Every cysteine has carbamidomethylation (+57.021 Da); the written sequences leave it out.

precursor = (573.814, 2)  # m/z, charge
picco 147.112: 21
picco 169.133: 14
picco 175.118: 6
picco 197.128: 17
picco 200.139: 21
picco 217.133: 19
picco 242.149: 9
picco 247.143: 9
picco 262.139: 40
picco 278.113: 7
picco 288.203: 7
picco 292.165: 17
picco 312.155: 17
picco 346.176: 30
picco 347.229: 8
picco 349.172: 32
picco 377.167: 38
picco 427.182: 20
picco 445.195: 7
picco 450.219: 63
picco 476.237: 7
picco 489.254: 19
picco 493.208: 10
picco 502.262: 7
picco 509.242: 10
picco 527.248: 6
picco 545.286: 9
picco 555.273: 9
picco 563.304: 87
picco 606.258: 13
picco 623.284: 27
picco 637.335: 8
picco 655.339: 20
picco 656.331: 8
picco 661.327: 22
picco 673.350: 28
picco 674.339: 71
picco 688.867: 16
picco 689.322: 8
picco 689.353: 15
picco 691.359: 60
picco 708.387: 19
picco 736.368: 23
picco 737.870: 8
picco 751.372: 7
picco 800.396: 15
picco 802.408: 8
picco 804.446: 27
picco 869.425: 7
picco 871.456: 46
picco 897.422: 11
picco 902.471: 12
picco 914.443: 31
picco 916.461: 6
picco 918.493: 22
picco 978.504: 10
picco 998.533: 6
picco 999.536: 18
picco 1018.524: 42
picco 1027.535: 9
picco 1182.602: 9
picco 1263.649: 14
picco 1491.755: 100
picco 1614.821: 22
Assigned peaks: 147.112 -> y1, 347.229 -> y3, 708.387 -> y6, 871.456 -> y7, 1018.524 -> y8, 800.396 -> b6, 691.359 -> y6-NH3, 869.425 -> b7-H2O
Peptide matches:
  KFYFVDSLK | 99%
Chemical formula: C57H83N11O14; Matched intensity: 16%; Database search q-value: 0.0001; Measured neutral mass: 1145.613 Da; Order not fixed by the main ion series: F4-D6, S7-L8

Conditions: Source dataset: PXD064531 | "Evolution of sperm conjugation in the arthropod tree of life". The sample: organism: Cuerna striata; material: spermatostyles (pooled from several males); extract: SDS-PAGE gel slice, in-gel tryptic digest; fraction: gel slice 3. Cleavage enzyme: trypsin. What were the spectra measured on? Orbitrap Fusion Lumos.